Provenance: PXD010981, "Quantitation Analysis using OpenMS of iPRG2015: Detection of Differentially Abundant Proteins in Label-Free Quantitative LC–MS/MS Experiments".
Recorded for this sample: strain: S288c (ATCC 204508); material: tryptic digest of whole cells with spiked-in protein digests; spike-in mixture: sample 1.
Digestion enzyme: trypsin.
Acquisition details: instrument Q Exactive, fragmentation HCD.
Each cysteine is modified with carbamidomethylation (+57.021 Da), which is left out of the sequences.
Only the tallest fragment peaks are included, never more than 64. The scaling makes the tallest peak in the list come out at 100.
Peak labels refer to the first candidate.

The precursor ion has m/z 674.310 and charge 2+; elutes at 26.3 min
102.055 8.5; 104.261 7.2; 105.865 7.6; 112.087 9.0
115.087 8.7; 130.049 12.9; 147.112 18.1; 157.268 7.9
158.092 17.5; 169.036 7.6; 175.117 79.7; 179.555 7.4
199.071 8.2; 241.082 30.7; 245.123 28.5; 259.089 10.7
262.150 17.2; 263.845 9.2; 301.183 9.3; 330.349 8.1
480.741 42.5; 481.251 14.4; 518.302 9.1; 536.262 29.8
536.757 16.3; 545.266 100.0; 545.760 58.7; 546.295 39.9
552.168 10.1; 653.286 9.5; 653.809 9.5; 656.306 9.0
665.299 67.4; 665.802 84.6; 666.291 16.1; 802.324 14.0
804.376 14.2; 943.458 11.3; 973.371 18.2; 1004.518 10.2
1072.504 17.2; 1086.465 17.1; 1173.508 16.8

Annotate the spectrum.
mz,ion
102.055,a1+
112.087,imm R-NH3
130.049,b1+
158.092,y1-NH3+
175.117,y1+
241.082,b2-H2O+
245.123,y2-NH3+
259.089,b2+
262.150,y2+
480.741,y8++
536.262,y9-H2O++
536.757,y9-NH3++
545.266,y9++
546.295,y5+
665.299,parent-H2O++
665.802,parent-NH3++
802.324,b6+
804.376,y7+
943.458,y8-NH3+
973.371,b8+
1072.504,y9-NH3+
1086.465,b9+
1173.508,b10+

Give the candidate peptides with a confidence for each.
(ac)-SEEREENGISR
Confidence: very high